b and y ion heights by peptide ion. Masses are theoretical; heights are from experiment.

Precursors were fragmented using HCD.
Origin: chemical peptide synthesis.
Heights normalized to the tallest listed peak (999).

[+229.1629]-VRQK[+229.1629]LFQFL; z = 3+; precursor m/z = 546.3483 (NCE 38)
```
    132.10:391 = y1
    243.17:145 = b2²⁺
    279.17:507 = y2
    307.20:29 = b3²⁺
    329.24:87 = b1
    407.23:29 = y3
    485.34:72 = b2
    485.83:87 = b4²⁺
    542.37:217 = b5²⁺
    613.40:43 = b3
    615.91:579 = b6²⁺
    654.90:58 = y8²⁺
    679.94:999 = b7²⁺
    753.47:116 = b8²⁺
    1024.64:29 = y6
```

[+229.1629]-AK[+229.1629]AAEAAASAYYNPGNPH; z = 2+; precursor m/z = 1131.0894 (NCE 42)
```
    156.08:999 = y1
    253.13:949 = y2
    301.21:100 = b1
    367.17:50 = y3
    424.19:60 = y4
    521.25:230 = y5
    615.37:589 = b9²⁺
    635.29:20 = y6
    650.88:250 = b10²⁺
    658.47:340 = b2
    729.50:270 = b3
    732.42:50 = b11²⁺
    800.54:190 = b4
    870.97:30 = b13²⁺
    929.58:440 = b5
    1000.62:340 = b6
    1071.66:270 = b7
    1142.69:170 = b8
    1229.73:170 = b9
    1300.76:80 = b10
    1463.83:50 = b11
    1626.89:20 = b12
```

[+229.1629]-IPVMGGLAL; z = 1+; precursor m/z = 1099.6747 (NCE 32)
```
    203.14:30 = y2
    343.25:999 = b1
    440.31:80 = b2
    539.38:250 = b3
    561.31:50 = y6
    670.42:190 = b4
    727.44:110 = b5
    757.43:330 = y8
    784.46:150 = b6
    897.54:220 = b7
    968.58:180 = b8
```

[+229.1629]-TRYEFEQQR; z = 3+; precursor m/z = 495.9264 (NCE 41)
```
    175.12:999 = y1
    244.16:320 = b2²⁺
    303.18:380 = y2
    331.22:230 = b1
    390.22:689 = b4²⁺
    431.24:599 = y3
    463.75:500 = b5²⁺
    528.27:609 = b6²⁺
    560.28:739 = y4
    592.30:280 = b7²⁺
    656.33:170 = b8²⁺
    707.35:959 = y5
    779.42:160 = b4
    836.39:500 = y6
    999.45:470 = y7
    1055.54:140 = b6
```

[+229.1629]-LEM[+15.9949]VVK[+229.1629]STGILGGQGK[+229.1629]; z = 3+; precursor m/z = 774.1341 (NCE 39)
```
    343.25:657 = b1
    376.28:657 = y1
    433.30:447 = y2
    472.30:526 = b2
    561.36:105 = y3
    587.87:105 = b6²⁺
    618.38:342 = y4
    631.38:131 = b7²⁺
    675.40:999 = y5
    681.91:105 = b8²⁺
    710.42:210 = b9²⁺
    718.40:79 = b4
    752.47:973 = y11²⁺
    766.96:158 = b10²⁺
    788.48:605 = y6
    802.00:184 = y12²⁺
    817.47:53 = b5
    823.50:53 = b11²⁺
    851.53:131 = y13²⁺
    901.57:79 = y7
    958.59:368 = y8
    989.57:79 = y15²⁺
    1059.64:131 = y9
    1146.67:237 = y10
```

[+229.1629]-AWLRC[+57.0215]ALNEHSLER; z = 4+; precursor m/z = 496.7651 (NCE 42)
```
    175.12:569 = y1
    301.21:210 = b1
    304.16:110 = y2
    321.17:110 = y5²⁺
    378.74:170 = b4²⁺
    417.25:250 = y3
    458.75:180 = b5²⁺
    487.29:210 = b2
    494.27:310 = b6²⁺
    504.28:999 = y4
    550.82:260 = b7²⁺
    600.37:90 = b3
    607.84:719 = b8²⁺
    641.34:180 = y5
    672.36:260 = b9²⁺
    770.38:30 = y6
    884.42:40 = y7
    916.50:10 = b5
    987.54:20 = b6
    1100.62:10 = b7
    1214.67:30 = b8
```

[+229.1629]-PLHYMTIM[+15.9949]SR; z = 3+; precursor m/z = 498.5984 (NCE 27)
```
    175.12:50 = y1
    261.64:10 = y4²⁺
    262.15:30 = y2
    289.19:999 = b3²⁺
    312.16:10 = y5²⁺
    370.72:709 = b4²⁺
    377.68:10 = y6²⁺
    409.19:60 = y3
    436.24:200 = b5²⁺
    440.31:539 = b2
    459.21:50 = y7²⁺
    486.76:120 = b6²⁺
    522.27:120 = y4
    527.74:40 = y8²⁺
    543.30:20 = b7²⁺
    577.37:639 = b3
    616.82:20 = b8²⁺
    623.32:440 = y5
    740.43:40 = b4
    754.36:300 = y6
    917.42:140 = y7
```

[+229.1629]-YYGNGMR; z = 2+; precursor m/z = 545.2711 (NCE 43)
```
    175.12:999 = y1
    239.12:30 = y4²⁺
    306.16:70 = y2
    363.18:120 = y3
    393.23:539 = b1
    477.22:50 = y4
    534.25:180 = y5
    556.30:280 = b2
    613.32:400 = b3
    697.31:260 = y6
    727.36:330 = b4
    784.38:400 = b5
```

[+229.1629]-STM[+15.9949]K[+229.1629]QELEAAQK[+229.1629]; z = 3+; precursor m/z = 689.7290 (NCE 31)
```
    317.20:172 = b1
    376.28:494 = y1
    418.25:91 = b2
    461.78:121 = b4²⁺
    504.33:605 = y2
    525.80:172 = b5²⁺
    565.29:50 = b3
    575.37:706 = y3
    590.33:838 = b6²⁺
    646.41:999 = y4
    646.87:605 = b7²⁺
    711.39:908 = b8²⁺
    746.91:616 = b9²⁺
    751.95:242 = y9²⁺
    775.45:686 = y5
    782.43:363 = b10²⁺
    846.46:202 = b11²⁺
    875.99:121 = y11²⁺
    888.54:686 = y6
    1017.58:202 = y7
    1145.64:131 = y8
```

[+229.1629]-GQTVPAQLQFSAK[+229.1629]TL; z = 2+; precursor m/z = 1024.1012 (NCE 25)
```
    615.37:60 = b4
    908.03:30 = b13²⁺
    958.55:20 = b14²⁺
    1023.60:110 = y7
    1024.60:999 = b8
    1432.84:40 = y11
```

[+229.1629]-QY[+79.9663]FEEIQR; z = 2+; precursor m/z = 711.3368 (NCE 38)
```
    175.12:999 = y1
    303.18:280 = y2
    358.23:360 = b1
    416.26:410 = y3
    545.30:260 = y4
    601.26:310 = b2
    674.35:90 = y5
    748.33:360 = b3
    821.42:110 = y6
    877.37:470 = b4
    1006.41:749 = b5
    1064.44:160 = y7
    1119.50:240 = b6
    1247.55:240 = b7
```